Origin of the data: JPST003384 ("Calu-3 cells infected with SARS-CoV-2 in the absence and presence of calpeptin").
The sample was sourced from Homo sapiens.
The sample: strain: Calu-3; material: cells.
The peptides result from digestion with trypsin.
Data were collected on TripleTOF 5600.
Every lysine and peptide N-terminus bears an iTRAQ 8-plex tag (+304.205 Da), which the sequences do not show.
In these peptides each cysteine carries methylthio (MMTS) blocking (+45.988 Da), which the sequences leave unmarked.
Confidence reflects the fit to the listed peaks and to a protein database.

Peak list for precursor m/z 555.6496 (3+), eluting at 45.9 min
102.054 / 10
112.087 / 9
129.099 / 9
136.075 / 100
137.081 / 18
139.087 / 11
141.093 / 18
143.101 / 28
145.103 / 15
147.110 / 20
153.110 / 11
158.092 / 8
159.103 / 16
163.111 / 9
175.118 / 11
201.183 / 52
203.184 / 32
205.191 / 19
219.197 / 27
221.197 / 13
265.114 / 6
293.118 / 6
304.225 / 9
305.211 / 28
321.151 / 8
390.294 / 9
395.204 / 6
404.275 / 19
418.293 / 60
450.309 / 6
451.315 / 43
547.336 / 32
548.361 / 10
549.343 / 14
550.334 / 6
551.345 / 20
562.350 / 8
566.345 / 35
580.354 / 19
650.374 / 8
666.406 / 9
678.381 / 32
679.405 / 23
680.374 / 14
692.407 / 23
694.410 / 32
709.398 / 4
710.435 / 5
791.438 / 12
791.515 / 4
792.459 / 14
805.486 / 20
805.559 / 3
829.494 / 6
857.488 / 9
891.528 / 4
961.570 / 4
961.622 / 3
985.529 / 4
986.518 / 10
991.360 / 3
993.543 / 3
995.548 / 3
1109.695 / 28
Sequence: IEFYELDK
Probability: 0.98
Formula: C64[13C]14H121N15[15N]2O22
Theoretical neutral mass: 1663.9282 Da
Bonds covered: 6 of 7
Neutral mass: 1663.927 Da
Order not shown by the fragments: Y4-E5
Identified fragments: 136.075 [Y immonium], 418.293 [b1], 451.315 [y1], 566.345 [y2], 547.336 [b2], 694.410 [b3], 305.211 [whole tag], 791.438 [y4-NH3], 102.054 [E immonium], 986.518 [b5], 666.406 [a3]